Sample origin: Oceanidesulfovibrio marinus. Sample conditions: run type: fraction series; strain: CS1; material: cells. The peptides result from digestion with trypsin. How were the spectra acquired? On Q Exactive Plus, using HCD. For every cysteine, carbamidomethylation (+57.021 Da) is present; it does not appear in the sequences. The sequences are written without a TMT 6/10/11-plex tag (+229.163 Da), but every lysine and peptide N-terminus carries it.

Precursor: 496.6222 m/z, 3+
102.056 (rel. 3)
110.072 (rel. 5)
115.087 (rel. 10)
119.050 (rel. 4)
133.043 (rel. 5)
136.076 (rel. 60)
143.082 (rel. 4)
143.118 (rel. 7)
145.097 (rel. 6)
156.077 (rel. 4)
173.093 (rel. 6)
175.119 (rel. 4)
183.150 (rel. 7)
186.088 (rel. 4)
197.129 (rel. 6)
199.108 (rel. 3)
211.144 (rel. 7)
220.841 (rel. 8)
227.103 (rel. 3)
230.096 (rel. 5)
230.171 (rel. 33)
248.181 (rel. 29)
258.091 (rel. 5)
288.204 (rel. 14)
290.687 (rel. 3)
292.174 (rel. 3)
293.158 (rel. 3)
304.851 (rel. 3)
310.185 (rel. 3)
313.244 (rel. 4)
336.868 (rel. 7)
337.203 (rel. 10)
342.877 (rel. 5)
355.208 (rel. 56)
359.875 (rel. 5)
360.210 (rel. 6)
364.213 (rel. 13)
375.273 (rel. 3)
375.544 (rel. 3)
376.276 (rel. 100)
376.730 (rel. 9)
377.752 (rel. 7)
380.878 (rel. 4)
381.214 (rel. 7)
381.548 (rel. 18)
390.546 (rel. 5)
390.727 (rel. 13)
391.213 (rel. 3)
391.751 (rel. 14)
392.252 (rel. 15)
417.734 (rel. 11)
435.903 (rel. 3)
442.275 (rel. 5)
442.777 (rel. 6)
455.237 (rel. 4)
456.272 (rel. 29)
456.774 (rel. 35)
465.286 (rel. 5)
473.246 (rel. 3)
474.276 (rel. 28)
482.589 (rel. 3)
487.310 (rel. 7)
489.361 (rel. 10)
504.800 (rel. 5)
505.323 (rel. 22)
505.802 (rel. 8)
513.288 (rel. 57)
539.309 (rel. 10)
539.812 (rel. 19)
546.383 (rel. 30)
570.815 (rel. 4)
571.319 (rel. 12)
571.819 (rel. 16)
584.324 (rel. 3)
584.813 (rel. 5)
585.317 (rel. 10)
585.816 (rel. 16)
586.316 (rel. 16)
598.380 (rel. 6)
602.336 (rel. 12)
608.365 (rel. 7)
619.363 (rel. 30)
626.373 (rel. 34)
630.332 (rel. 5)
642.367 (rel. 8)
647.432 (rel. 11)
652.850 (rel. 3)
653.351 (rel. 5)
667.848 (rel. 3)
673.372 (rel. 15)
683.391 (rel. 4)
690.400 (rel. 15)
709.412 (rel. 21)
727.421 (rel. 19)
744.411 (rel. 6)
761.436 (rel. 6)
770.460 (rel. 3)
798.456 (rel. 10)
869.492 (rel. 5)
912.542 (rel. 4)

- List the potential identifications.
  GPEITAANEK (confident)

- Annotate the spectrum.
  y1	376.276
y2	505.323
y3	619.363
y3^2+	310.185
y4	690.400
y5	761.436
b3	513.288
b4	626.373
b5	727.421
b6	798.456
b7	869.492
y2-H2O	487.310
y3-NH3	602.336
y4-NH3	673.372
y5-NH3	744.411
b4-H2O	608.365
b5-H2O	709.412
a4	598.380
a6	770.460
Imm-E	102.056
intact tag	230.171

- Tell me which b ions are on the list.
  b3, b4, b5, b6 and b7.

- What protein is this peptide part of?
  Gamma-glutamyl phosphate reductase (proA, A0ABX6NCR7), residues 47 to 56.

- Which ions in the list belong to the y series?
  y1, y2, y3, y4 and y5.